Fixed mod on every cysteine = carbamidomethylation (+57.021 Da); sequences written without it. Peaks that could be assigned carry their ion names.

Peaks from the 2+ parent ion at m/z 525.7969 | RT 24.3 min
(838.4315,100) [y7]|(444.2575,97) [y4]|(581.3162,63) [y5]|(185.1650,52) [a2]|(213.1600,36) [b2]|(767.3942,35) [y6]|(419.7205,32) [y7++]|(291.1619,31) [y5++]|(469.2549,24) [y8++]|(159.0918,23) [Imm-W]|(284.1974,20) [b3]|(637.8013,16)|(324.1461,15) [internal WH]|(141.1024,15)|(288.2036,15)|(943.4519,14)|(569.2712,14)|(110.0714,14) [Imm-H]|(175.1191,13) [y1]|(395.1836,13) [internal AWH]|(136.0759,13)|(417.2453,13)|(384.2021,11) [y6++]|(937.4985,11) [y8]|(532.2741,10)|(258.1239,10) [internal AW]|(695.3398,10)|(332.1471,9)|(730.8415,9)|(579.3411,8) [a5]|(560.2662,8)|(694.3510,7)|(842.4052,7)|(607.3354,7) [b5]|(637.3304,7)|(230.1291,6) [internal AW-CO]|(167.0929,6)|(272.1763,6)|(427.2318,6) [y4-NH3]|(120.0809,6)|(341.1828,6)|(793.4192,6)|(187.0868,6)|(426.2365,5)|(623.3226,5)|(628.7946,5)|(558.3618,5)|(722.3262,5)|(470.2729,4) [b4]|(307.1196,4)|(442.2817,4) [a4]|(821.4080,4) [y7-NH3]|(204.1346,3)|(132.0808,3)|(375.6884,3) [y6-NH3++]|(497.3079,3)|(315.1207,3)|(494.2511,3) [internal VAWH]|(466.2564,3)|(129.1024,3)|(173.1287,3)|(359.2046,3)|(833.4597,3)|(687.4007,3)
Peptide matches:
1) IVAWHPTAR [very strong, 99%]
Mods: none
Chemical formula: C49H75N15O11
Mass error: +2.1 ppm
Share of listed intensity explained: 71%
Bonds covered: 6 of 8
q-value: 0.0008
Specificity: one end was not made by the enzyme
Residues the ladder does not order: P6-A8

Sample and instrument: In terms of species, the sample is from Homo sapiens. Recorded for this sample: strain: HEK-293T; material: cells; genotype: Flag empty vector; treatment: anti-Flag immunoprecipitation; time: 48 h after transfection; extract: Flag M2-agarose pull-down, SDS-PAGE. Digestion protease: trypsin. Recorded with HCD fragmentation (instrument: Orbitrap Fusion Lumos).